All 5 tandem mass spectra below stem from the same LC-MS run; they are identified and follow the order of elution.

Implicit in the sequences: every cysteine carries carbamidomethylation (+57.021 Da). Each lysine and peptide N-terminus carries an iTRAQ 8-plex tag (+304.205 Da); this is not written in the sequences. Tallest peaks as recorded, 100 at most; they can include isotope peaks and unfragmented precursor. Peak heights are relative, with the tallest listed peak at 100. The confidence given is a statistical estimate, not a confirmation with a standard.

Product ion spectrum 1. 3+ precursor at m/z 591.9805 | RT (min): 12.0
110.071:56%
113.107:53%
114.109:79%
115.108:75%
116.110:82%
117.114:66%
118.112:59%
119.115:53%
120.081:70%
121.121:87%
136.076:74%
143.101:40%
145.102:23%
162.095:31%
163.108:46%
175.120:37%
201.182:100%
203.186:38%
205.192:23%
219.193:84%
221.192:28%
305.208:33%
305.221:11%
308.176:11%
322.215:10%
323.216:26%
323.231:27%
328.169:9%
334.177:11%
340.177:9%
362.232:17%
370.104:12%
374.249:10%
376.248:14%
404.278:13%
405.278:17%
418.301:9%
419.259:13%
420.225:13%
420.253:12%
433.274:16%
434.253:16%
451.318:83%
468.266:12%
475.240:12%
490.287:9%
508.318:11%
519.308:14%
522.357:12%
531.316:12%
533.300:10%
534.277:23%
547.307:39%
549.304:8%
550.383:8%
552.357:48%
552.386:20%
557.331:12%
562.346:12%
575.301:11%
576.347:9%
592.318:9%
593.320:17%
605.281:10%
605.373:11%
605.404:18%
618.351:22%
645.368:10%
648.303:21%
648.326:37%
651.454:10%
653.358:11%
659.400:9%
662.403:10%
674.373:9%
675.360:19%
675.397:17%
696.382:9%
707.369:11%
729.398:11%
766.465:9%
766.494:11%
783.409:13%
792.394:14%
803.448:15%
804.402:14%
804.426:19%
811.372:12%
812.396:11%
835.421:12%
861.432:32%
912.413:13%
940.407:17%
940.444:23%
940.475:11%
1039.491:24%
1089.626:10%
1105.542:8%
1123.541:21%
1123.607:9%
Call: GAGGAGEGFDVTK, 99%
Modifications: only the fixed ones | Calculated monoisotopic mass: 1772.9518 Da | Share of listed intensity explained: 37% | Cleavages seen: 12 of 12 | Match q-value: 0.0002 | Residues whose order the peaks leave open: none
Annotation: 451.32: y1 | 552.36: y2 | 766.47: y4 | 362.23: b1 | 433.27: b2 | 490.29: b3 | 547.31: b4 | 618.35: b5 | 675.36: b6 | 804.43: b7 | 861.43: b8 | 1123.54: b10 | 1105.54: b10-H2O | 405.28: a2 | 113.11: reporter | 114.11: reporter | 115.11: reporter | 116.11: reporter | 117.11: reporter | 118.11: reporter | 119.12: reporter | 121.12: reporter

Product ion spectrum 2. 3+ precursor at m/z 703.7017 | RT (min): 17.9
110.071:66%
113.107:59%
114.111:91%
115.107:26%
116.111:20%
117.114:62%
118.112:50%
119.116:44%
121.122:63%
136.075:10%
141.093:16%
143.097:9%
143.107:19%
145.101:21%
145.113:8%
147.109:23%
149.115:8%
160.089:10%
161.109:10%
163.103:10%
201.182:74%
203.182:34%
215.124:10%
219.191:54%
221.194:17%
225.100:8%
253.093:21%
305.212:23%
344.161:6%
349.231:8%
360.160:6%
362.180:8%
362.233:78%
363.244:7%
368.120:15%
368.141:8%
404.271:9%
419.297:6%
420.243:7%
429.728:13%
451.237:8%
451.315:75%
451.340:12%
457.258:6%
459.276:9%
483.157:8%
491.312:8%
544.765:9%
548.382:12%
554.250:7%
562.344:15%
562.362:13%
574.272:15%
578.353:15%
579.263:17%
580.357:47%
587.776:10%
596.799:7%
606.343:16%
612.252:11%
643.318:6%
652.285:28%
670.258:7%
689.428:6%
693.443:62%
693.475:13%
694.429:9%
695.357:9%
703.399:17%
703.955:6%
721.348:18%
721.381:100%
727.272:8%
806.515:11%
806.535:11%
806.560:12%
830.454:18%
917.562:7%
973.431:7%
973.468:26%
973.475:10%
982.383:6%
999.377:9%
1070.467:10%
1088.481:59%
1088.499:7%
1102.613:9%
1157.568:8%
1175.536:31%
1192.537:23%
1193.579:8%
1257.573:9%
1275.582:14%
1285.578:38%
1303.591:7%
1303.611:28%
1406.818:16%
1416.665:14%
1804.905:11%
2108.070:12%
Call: GPFDHDDSQILEK, 99%
Modifications: only the fixed ones | Calculated monoisotopic mass: 2108.1000 Da | Share of listed intensity explained: 57% | Cleavages seen: 11 of 12 | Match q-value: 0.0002 | Residues whose order the peaks leave open: P2-F3
Annotation: 451.32: y1 | 580.36: y2 | 693.44: y3 | 806.54: y4 | 362.23: b1 | 606.34: b3 | 721.38: b4 | 429.73: b5 2+ | 973.47: b6 | 1088.50: b7 | 1175.54: b8 | 1303.59: b9 | 652.29: b9 2+ | 1416.67: b10 | 562.34: y2-H2O | 917.56: y5-NH3 | 459.28: y5-NH3 2+ | 1070.47: b7-H2O | 579.26: b8-H2O 2+ | 1285.58: b9-H2O | 578.35: a3 | 1275.58: a9 | 253.09: int(DH) | 368.12: int(DHD) | 727.27: int(PFDHDD) | 110.07: immonium H | 305.21: intact tag | 113.11: reporter | 114.11: reporter | 115.11: reporter | 116.11: reporter | 117.11: reporter | 118.11: reporter | 119.12: reporter | 121.12: reporter

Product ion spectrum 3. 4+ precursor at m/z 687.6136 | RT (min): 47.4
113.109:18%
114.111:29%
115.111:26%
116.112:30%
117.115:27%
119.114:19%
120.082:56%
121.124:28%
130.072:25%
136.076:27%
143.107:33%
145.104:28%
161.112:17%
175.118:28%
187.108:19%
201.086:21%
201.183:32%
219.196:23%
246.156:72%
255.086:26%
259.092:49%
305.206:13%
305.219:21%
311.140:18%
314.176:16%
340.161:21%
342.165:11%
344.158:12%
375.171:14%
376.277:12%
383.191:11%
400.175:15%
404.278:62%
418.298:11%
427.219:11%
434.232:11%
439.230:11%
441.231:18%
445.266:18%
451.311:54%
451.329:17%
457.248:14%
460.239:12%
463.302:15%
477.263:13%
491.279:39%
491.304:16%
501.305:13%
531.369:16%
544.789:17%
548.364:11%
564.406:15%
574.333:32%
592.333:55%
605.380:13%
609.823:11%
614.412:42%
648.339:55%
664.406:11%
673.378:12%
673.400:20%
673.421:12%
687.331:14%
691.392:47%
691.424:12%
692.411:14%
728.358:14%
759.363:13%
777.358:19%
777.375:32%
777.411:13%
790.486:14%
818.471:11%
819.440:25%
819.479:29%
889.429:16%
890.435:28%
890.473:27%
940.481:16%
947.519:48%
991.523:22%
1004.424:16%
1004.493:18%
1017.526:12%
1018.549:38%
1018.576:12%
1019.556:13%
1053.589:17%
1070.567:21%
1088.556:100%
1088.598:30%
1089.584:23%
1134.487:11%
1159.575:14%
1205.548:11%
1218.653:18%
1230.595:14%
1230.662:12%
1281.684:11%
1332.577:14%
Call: WTVQQAAELSVAAPTIESSLDAR, 99%
Modifications: only the fixed ones | Calculated monoisotopic mass: 2746.4444 Da | Share of listed intensity explained: 38% | Cleavages seen: 14 of 22 | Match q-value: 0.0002 | Residues whose order the peaks leave open: W1-T2, V3-Q4, L9-A12, S18-D21
Annotation: 175.12: y1 | 246.16: y2 | 648.34: y6 | 777.38: y7 | 890.47: y8 | 991.52: y9 | 1088.56: y10 | 544.79: y10 2+ | 1159.58: y11 | 592.33: b2 | 819.48: b4 | 947.52: b5 | 1018.55: b6 | 1089.58: b7 | 1218.65: b8 | 344.16: y3-NH3 | 457.25: y4-NH3 | 759.36: y7-H2O | 1070.57: y10-H2O | 574.33: b2-H2O | 673.40: b3-H2O | 463.30: a1 | 113.11: reporter | 114.11: reporter | 115.11: reporter | 116.11: reporter | 117.12: reporter | 119.11: reporter | 1019.56: b6 iso1

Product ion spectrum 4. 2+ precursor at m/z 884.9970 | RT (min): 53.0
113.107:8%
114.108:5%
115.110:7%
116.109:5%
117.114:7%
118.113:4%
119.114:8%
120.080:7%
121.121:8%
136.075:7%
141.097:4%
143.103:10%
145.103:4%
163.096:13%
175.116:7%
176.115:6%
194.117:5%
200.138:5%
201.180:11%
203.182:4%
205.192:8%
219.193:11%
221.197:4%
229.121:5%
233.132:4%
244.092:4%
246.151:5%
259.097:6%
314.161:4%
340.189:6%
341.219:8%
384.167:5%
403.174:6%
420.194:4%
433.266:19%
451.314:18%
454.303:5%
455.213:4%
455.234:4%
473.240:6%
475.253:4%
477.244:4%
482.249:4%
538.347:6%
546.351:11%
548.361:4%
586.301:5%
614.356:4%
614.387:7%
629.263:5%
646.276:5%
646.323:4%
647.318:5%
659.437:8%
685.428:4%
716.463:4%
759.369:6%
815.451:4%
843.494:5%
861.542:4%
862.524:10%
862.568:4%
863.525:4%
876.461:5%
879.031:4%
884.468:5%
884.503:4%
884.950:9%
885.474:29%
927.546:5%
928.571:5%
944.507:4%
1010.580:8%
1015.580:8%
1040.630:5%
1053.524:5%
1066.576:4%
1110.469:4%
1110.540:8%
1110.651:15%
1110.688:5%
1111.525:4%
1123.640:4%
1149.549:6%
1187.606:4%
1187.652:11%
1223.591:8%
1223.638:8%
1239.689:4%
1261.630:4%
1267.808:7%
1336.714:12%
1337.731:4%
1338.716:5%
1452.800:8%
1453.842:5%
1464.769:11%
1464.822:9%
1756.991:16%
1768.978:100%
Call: QLLGFFIPENMR, 99%
Modifications: only the fixed ones | Calculated monoisotopic mass: 1767.9649 Da | Share of listed intensity explained: 22% | Cleavages seen: 7 of 11 | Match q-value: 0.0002 | Residues whose order the peaks leave open: I7-E9, N10-M11
Annotation: 175.12: y1 | 420.19: y3 | 759.37: y6 | 1053.52: y8 | 1110.54: y9 | 1223.64: y10 | 1336.71: y11 | 433.27: b1 | 546.35: b2 | 659.44: b3 | 716.46: b4 | 1010.58: b6 | 403.17: y3-NH3 | 629.26: y5-NH3 | 876.46: parent-NH3 2+ | 113.11: reporter | 114.11: reporter | 115.11: reporter | 116.11: reporter | 117.11: reporter | 118.11: reporter | 119.11: reporter | 121.12: reporter

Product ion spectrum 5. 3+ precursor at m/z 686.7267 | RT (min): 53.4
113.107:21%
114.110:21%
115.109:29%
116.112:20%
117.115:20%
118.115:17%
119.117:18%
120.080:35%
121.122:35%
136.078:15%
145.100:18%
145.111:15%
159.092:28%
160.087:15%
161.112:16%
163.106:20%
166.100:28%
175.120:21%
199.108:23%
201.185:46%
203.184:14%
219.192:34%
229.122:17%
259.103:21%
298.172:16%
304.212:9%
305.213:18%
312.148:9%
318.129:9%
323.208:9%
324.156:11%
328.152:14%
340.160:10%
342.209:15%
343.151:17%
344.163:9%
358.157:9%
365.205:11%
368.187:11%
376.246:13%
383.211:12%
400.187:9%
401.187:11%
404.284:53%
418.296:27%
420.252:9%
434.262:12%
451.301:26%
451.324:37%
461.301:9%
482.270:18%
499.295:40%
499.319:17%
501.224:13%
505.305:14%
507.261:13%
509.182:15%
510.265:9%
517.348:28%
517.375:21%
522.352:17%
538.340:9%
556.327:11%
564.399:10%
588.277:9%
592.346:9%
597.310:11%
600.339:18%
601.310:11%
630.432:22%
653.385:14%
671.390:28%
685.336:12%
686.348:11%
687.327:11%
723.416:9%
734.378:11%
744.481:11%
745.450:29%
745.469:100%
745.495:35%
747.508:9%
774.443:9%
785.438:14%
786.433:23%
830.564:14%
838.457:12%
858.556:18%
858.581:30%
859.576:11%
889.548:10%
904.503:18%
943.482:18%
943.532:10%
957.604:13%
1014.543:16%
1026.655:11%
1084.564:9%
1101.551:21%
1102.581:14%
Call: VLLDIVSASANATPGLGR, 99%
Modifications: only the fixed ones | Calculated monoisotopic mass: 2057.1788 Da | Share of listed intensity explained: 35% | Cleavages seen: 11 of 17 | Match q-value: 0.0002 | Residues whose order the peaks leave open: L2-D4, S9-A10, P14-G17
Annotation: 175.12: y1 | 499.30: y5 | 600.34: y6 | 671.39: y7 | 785.44: y8 | 943.48: y10 | 1014.54: y11 | 1101.55: y12 | 404.28: b1 | 745.47: b4 | 858.56: b5 | 957.60: b6 | 482.27: y5-NH3 | 653.39: y7-H2O | 838.46: y9-H2O | 1026.66: b7-H2O | 830.56: a5 | 305.21: intact tag | 113.11: reporter | 114.11: reporter | 115.11: reporter | 116.11: reporter | 117.12: reporter | 118.12: reporter | 119.12: reporter | 121.12: reporter

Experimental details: The sample derives from Arachis hypogaea. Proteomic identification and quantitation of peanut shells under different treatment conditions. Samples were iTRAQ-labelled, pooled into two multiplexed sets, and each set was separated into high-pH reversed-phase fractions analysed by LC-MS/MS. Digest: trypsin. Acquired on TripleTOF 5600.